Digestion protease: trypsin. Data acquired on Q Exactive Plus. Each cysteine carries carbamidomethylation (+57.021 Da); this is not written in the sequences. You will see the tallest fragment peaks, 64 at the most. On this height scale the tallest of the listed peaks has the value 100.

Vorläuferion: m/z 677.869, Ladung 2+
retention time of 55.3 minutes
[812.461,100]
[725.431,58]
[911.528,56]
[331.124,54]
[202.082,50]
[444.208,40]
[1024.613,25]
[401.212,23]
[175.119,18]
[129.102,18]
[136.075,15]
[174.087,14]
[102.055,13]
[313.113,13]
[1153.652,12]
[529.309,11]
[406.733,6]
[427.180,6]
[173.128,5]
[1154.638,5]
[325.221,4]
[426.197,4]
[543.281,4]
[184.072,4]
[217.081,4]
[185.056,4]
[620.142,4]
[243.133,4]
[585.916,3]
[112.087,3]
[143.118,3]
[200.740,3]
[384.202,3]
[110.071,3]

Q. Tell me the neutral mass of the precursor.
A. First m/z − 1.00728, then × 2: 1353.723 Da.

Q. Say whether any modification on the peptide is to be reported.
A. No modification to report.

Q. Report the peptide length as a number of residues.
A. Peptide length = 12 residues.

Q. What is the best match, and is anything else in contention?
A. {"NSELVSPVKPER": "almost certain, 99%"}

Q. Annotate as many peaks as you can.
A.
102.055,Imm-E
112.087,Imm-R-NH3
174.087,a2
175.119,y1
184.072,b2-H2O
185.056,b2-NH3
202.082,b2
217.081,SE internal
243.133,EL internal
313.113,b3-H2O
325.221,PVK internal
331.124,b3
401.212,y3
406.733,y7++
426.197,b4-H2O
427.180,b4-NH3
444.208,b4
529.309,y4
543.281,b5
725.431,y6
812.461,y7
911.528,y8
1024.613,y9
1153.652,y10